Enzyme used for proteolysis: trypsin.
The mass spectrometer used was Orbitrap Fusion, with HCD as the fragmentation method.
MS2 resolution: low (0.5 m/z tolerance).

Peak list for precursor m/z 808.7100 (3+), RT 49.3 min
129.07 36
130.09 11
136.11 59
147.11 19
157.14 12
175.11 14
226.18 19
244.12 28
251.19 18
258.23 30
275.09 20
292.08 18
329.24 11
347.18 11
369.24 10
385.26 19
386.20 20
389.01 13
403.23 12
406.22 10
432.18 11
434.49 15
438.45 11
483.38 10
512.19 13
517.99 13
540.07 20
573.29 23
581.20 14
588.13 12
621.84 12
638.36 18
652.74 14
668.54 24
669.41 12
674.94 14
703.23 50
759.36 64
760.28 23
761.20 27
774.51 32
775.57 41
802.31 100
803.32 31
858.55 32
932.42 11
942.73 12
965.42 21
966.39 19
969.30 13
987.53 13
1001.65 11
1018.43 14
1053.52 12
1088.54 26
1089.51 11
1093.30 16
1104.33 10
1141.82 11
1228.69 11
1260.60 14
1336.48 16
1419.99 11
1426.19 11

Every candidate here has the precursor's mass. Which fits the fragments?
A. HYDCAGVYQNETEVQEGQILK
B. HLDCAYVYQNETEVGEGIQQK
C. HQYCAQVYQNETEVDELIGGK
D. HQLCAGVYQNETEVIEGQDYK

Choose B, HLDCAYVYQNETEVGEGIQQK.

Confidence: secure
Peak annotations:
y_1-H2O 129.07
Y immonium 136.11
y_1 147.11
b_2 251.19
y_2 275.09
y_3-H2O 385.26
y_3-NH3 386.20
y_3 403.23
b_8 2+ 483.38
a_5 512.19
b_5 540.07
y_5 573.29
b_6 703.23
y_7 759.36
y_7 isotope 760.28
b_7 802.31
b_7 isotope 803.32
y_8 858.55
b_8 965.42
y_9 987.53
y_10 1088.54
y_10 isotope 1089.51
b_9 1093.30
b_11 1336.48